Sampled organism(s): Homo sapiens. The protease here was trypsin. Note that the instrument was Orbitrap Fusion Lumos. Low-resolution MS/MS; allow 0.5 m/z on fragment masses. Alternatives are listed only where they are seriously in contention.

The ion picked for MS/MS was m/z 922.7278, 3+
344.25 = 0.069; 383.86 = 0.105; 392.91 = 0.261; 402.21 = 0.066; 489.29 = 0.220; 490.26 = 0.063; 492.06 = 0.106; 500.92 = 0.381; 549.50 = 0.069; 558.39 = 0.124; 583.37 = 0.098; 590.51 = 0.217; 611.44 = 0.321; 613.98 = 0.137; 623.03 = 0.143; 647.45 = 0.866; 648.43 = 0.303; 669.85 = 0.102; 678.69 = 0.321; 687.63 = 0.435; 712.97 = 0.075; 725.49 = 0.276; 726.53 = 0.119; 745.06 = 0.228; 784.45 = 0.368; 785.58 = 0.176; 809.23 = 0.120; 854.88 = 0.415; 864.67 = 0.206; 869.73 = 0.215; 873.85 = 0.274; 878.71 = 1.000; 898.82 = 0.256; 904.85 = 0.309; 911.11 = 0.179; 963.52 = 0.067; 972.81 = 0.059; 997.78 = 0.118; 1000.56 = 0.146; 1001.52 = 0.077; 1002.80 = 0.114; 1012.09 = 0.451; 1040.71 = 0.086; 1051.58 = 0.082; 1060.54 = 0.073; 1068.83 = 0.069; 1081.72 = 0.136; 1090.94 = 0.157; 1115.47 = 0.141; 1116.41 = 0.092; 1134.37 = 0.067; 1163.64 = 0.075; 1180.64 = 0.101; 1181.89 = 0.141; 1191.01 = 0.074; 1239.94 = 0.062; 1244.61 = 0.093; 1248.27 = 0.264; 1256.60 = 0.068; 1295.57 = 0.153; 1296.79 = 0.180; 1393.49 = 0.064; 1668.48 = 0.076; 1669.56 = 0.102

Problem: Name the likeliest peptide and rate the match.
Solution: [TMT6plex]-NGPLNES[Phospho]QEDEEDSEHGTSLNR, probability 0.99

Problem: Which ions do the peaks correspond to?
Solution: 402.21: y3, 489.29: y4, 590.51: y5, 647.45: y6, 784.45: y7, 392.91: y7^2, 1000.56: y9, 500.92: y9^2, 1115.47: y10, 558.39: y10^2, 1244.61: y11, 623.03: y11^2, 687.63: y12^2, 745.06: y13^2, 809.23: y14^2, 873.85: y15^2, 344.25: b1, 611.44: b4, 725.49: b5, 1060.54: b16^2, 1296.79: b21^2, 613.98: y11-H2O^2, 864.67: y15-H2O^2, 972.81: y17-H3PO4^2, 1180.64: b9-H3PO4, 1295.57: b10-H3PO4, 712.97: b11-H3PO4^2, 878.71: b14-H3PO4^2, 1191.01: b20-H3PO4^2, 1051.58: b8-H3PO4 or b16-H2O^2, 490.26: y4 iso1, 648.43: y6 iso1, 726.53: b5 iso1, 785.58: y7 iso1, 1001.52: y9 iso1, 1116.41: y10 iso1

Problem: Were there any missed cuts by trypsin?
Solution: Count: 0.

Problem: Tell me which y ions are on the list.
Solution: y3, y4, y5, y6, y7, y9, y10, y11, y12, y13, y14 and y15.

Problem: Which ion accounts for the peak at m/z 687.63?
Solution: m/z 687.63 is due to y12^2, that is, the last 12 residues (EEDSEHGTSLNR), charge 2+.

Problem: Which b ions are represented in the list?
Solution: b1, b4, b5, b16 and b21.